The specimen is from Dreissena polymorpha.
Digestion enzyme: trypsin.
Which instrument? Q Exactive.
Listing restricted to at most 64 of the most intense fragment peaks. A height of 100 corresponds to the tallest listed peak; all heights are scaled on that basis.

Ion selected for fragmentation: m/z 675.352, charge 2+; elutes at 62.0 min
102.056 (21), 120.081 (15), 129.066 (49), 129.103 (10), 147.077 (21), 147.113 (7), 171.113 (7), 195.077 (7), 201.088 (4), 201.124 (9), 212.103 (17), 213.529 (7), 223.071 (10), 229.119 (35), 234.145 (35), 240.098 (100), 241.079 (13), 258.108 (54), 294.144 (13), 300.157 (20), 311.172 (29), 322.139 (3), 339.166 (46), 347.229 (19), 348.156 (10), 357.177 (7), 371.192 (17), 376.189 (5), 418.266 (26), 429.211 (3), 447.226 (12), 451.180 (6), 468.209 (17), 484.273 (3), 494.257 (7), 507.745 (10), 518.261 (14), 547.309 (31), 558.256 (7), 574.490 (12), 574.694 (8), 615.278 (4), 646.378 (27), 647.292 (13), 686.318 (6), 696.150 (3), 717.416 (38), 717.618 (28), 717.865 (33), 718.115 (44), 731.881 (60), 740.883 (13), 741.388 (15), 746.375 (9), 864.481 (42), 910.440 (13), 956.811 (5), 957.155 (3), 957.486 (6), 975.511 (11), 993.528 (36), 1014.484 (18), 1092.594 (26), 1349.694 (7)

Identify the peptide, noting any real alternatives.
  EQVEFAVEAISK, 99%

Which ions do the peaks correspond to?
m/z 147.113: y1
m/z 234.145: y2
m/z 347.229: y3
m/z 418.266: y4
m/z 547.309: y5
m/z 646.378: y6
m/z 717.416: y7
m/z 864.481: y8
m/z 993.528: y9
m/z 1092.594: y10
m/z 258.108: b2
m/z 357.177: b3
m/z 129.103: y1-H2O
m/z 975.511: y9-H2O
m/z 240.098: b2-H2O
m/z 241.079: b2-NH3
m/z 339.166: b3-H2O
m/z 468.209: b4-H2O
m/z 615.278: b5-H2O
m/z 686.318: b6-H2O
m/z 102.056: a1
m/z 1349.694: precursor
m/z 171.113: int(AV)
m/z 201.088: int(EA)
m/z 201.124: int(IS)
m/z 229.119: int(VE)
m/z 300.157: int(AVE)
m/z 348.156: int(EFA)
m/z 371.192: int(AVEA)
m/z 376.189: int(VEF)
m/z 447.226: int(VEFA)
m/z 120.081: immonium F

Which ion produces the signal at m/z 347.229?
The signal at m/z 347.229 corresponds to y3, namely the last 3 residues (ISK), charge 1+.

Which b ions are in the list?
b2 and b3.

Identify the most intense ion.
At m/z 240.098 the ion is b2-H2O, which denotes the first 2 residues (EQ), charge 1+ after loss of water.